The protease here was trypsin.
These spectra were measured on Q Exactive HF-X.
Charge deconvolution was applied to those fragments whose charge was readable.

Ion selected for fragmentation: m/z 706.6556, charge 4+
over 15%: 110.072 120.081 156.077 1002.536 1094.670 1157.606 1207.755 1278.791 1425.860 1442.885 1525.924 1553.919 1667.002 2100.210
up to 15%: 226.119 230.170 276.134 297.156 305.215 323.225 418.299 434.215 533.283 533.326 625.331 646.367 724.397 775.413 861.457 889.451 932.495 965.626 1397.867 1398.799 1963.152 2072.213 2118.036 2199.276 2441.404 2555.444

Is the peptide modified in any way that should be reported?
Yes, record a TMTpro tag on the N-terminus and a TMTpro tag on K3.

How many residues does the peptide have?
It contains 19 residues.

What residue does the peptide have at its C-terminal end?
Histidine, H.

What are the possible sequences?
(+304.21)-IDK(+304.21)EIAFQIPQAHVLENLH
Confidence: high

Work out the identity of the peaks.
b6: 1278.791
b8: 1553.919
imm H: 110.072
y1: 156.077
b7: 1425.860
b4: 1094.670
y10: 1157.606
b5: 1207.755
b9: 1667.002
imm F: 120.081
a8: 1525.924
b13: 2100.210
y7: 861.457
y5: 625.331
b14: 2199.276
internal PQ: 226.119
internal PQA: 297.156
b17: 2555.444
y8: 932.495
b2: 533.326
internal PQAHV: 533.283
a7: 1397.867
internal FQ: 276.134
b1: 418.299
internal PQAH: 434.215
y6: 724.397
a13: 2072.213
b16: 2441.404
internal PQAHVL: 646.367
b3: 965.626
whole tag: 305.215
b12: 1963.152

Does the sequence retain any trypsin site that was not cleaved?
Cleavage was missed after K3, for a total of 1.

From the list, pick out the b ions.
b1, b2, b3, b4, b5, b6, b7, b8, b9, b12, b13, b14, b16 and b17.

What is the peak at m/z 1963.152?
What appears at m/z 1963.152 is b12, namely the first 12 residues (IDKEIAFQIPQA), charge 1+.

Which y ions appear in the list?
y1, y5, y6, y7, y8 and y10.